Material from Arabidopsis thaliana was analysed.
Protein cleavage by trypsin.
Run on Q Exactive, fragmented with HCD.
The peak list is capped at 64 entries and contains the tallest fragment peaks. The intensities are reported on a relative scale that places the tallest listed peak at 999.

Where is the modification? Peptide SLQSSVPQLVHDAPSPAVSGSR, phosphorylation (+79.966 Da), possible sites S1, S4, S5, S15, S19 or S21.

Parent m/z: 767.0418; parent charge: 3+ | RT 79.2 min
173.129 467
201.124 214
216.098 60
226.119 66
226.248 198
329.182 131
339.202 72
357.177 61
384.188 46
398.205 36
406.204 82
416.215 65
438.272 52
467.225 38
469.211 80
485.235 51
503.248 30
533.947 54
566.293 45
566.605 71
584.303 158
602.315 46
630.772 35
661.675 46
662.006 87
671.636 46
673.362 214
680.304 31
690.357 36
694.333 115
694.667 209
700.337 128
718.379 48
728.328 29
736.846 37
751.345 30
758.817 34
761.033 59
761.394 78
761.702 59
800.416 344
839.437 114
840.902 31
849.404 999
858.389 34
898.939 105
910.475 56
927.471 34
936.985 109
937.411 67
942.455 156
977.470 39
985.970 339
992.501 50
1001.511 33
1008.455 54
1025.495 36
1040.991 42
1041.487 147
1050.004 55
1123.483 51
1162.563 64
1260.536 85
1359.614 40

The assignment to S15 agrees with y4 at 406.204 and y7 at 673.362, while the assignment to S19 does not. The modification must be on S15, not on S21, to fit y4 at 406.204 and y7 at 673.362. For y16^2+ at 849.404, y17^2+ at 898.939 and y12 at 1260.536, S15 gives a match and placement on S5 gives none. The site is S15, and the peptide is written SLQSSVPQLVHDAPS(ph)PAVSGSR.

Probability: 99%
Interpreted peaks: 406.204 = y4, 673.362 = y7, 937.411 = y9, 469.211 = y9^2+, 1008.455 = y10, 1123.483 = y11, 1260.536 = y12, 630.772 = y12^2+, 1359.614 = y13, 680.304 = y13^2+, 736.846 = y14^2+, 849.404 = y16^2+, 898.939 = y17^2+, 942.455 = y18^2+, 985.970 = y19^2+, 1050.004 = y20^2+, 700.337 = y20^3+, 201.124 = b2, 329.182 = b3, 416.215 = b4, 503.248 = b5, 602.315 = b6, 839.437 = y9-H3PO4, 910.475 = y10-H3PO4, 1025.495 = y11-H3PO4, 1162.563 = y12-H3PO4, 800.416 = y16-H3PO4^2+, 936.985 = y19-H3PO4^2+, 1040.991 = y20-H2O^2+, 1041.487 = y20-NH3^2+, 398.205 = b4-H2O, 485.235 = b5-H2O, 584.303 = b6-H2O, 173.129 = a2, 761.033 = precursor-H2O^3+, 216.098 = internal-QS, 226.119 = internal-PQ, 339.202 = internal-PQL, 438.272 = internal-VPQL, 690.357 = internal-PQLVHD